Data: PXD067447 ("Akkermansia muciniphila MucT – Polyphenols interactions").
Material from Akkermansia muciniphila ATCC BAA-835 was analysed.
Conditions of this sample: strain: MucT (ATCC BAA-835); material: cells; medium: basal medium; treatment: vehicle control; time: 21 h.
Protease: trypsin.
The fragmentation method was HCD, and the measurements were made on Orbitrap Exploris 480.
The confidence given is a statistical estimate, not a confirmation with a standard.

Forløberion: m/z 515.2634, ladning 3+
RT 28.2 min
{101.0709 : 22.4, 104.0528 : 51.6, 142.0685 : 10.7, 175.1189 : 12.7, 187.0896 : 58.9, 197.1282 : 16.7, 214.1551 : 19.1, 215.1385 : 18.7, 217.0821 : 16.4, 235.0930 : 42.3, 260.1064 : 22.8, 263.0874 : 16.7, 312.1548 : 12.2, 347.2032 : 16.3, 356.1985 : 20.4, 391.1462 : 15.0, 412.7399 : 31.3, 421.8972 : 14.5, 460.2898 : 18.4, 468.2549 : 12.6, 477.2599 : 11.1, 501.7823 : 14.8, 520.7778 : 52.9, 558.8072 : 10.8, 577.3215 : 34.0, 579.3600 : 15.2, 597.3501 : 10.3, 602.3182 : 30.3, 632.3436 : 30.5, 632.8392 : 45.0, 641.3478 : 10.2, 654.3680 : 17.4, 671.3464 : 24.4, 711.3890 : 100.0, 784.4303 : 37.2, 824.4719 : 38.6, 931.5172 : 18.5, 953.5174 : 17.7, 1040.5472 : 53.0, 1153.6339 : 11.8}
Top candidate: MMQLSEIGGHLTAR (prob. 0.99)
Modifications: none
Chemical formula: C64H110N20O20S2
Theoretical neutral mass: 1542.7647 Da
Share of listed intensity explained: 74%
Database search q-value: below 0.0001
Protein match: Aminotransferase class I and II (Amuc_1487, B2UL36)
Location: 1-14
Taxon: Akkermansia muciniphila
Residues whose order the peaks leave open: T12-A13
Assigned peaks:
{101.0709 : 22.4 "Imm-Q", 104.0528 : 51.6 "Imm-M", 142.0685 : 10.7 "?", 175.1189 : 12.7 "y1", 187.0896 : 58.9 "?", 197.1282 : 16.7 "internal-LT-18", 214.1551 : 19.1 "?", 215.1385 : 18.7 "internal-LT", 217.0821 : 16.4 "internal-SE", 235.0930 : 42.3 "a2", 260.1064 : 22.8 "internal-MQ", 263.0874 : 16.7 "b2", 312.1548 : 12.2 "?", 347.2032 : 16.3 "y3", 356.1985 : 20.4 "y7^2", 391.1462 : 15.0 "b3", 412.7399 : 31.3 "y8^2", 421.8972 : 14.5 "?", 460.2898 : 18.4 "y4", 468.2549 : 12.6 "y9-18^2", 477.2599 : 11.1 "y9^2", 501.7823 : 14.8 "?", 520.7778 : 52.9 "y10^2", 558.8072 : 10.8 "?", 577.3215 : 34.0 "y11^2", 579.3600 : 15.2 "?", 597.3501 : 10.3 "y5", 602.3182 : 30.3 "?", 632.3436 : 30.5 "y12-18^2", 632.8392 : 45.0 "y12-17^2", 641.3478 : 10.2 "y12^2", 654.3680 : 17.4 "y6", 671.3464 : 24.4 "?", 711.3890 : 100.0 "y7", 784.4303 : 37.2 "?", 824.4719 : 38.6 "y8", 931.5172 : 18.5 "?", 953.5174 : 17.7 "y9", 1040.5472 : 53.0 "y10", 1153.6339 : 11.8 "y11"}